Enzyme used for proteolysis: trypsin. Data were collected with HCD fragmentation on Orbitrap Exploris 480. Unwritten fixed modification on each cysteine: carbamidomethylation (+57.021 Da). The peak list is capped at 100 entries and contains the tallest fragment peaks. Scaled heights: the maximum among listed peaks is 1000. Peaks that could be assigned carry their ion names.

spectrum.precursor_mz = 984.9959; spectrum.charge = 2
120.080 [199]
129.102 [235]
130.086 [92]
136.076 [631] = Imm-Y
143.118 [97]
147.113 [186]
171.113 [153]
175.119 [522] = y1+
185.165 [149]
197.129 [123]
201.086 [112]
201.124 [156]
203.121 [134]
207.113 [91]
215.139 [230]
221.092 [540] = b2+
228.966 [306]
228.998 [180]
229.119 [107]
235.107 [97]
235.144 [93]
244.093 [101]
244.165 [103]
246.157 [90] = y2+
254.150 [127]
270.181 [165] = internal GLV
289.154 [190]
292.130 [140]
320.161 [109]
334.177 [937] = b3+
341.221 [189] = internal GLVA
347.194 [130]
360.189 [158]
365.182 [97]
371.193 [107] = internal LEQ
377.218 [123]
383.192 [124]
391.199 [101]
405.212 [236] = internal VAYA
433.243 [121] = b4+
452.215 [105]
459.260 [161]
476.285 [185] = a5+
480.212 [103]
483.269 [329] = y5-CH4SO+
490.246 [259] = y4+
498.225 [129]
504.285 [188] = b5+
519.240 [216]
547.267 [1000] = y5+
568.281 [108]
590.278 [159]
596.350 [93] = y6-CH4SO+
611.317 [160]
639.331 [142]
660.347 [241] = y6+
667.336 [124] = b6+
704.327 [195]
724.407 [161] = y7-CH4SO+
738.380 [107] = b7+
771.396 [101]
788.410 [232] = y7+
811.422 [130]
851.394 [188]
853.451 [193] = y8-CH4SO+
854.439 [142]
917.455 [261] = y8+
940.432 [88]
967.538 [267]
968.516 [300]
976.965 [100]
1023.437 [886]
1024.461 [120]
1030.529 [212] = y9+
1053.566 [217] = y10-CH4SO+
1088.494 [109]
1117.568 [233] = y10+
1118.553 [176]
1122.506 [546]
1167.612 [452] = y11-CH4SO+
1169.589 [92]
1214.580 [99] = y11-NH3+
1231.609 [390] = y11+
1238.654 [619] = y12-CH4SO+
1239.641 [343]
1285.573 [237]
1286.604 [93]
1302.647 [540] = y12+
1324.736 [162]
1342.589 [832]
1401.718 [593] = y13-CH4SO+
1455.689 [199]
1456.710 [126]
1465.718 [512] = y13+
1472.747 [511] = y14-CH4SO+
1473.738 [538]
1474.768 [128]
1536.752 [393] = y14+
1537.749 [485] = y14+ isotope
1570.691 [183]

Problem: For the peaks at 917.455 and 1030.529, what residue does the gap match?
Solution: The gap is 113.074, which matches leucine or isoleucine (L/I), residue mass 113.084.

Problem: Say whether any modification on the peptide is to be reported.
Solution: Yep: oxidation on M16.

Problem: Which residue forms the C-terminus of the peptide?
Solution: R (arginine).

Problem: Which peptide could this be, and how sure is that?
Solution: YGLVAYANSLEQIGPM(+15.99)AR (very strong, 99%)

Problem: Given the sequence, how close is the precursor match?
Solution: The calculated m/z equals 984.9960; accordingly, the error equals -0.1 ppm.